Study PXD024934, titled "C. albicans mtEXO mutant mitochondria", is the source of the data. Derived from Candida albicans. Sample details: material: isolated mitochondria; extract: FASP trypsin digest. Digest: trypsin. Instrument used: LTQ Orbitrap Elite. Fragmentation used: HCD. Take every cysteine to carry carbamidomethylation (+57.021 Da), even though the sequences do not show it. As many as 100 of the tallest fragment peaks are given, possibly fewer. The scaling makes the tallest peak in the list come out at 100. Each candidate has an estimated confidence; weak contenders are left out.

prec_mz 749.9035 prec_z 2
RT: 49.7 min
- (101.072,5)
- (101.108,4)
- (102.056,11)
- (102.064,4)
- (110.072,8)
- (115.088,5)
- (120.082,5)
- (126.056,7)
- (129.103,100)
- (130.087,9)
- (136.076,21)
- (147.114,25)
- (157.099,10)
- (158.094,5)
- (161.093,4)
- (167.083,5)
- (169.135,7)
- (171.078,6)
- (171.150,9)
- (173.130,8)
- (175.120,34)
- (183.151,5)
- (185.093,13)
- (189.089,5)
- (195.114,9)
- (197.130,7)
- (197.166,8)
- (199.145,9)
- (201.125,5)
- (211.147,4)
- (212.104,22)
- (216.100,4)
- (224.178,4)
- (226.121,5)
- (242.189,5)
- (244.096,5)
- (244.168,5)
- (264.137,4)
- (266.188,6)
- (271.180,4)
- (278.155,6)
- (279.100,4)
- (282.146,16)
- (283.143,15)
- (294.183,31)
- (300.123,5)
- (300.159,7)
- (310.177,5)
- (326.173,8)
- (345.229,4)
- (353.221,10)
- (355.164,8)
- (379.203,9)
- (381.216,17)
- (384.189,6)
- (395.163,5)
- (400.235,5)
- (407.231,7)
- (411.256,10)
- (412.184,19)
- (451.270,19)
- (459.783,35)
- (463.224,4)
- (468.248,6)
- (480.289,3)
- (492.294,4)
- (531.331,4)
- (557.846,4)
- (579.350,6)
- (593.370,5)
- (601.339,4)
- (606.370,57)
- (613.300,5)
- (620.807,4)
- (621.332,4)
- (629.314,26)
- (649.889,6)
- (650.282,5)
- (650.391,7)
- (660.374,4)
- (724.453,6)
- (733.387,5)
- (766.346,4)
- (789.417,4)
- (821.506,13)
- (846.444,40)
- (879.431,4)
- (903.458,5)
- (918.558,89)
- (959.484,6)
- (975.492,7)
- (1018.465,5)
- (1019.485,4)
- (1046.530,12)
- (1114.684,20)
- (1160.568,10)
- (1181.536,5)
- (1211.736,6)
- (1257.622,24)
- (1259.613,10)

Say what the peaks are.
147.114 = y1 +K; 278.155 = y2 +M; 379.203 = y3 +T; 621.332 = y5 +EI; 846.444 = y7 +PQ; 975.492 = y8 +E; 1046.530 = y9 +A; 1160.568 = y10 +N; 1257.622 = y11 +P; 629.314 = y11++; 242.189 = b2 +KI; 129.103 = y1-H2O; 130.087 = y1-NH3; 620.807 = y11-NH3++; 224.178 = b2-H2O; 733.387 = b7-NH3; 101.108 = a1; 101.072 = Imm-Q; 102.056 = Imm-E

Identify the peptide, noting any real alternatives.
KIPNAEPQEITMK
P(correct): 0.99
Alternatives: -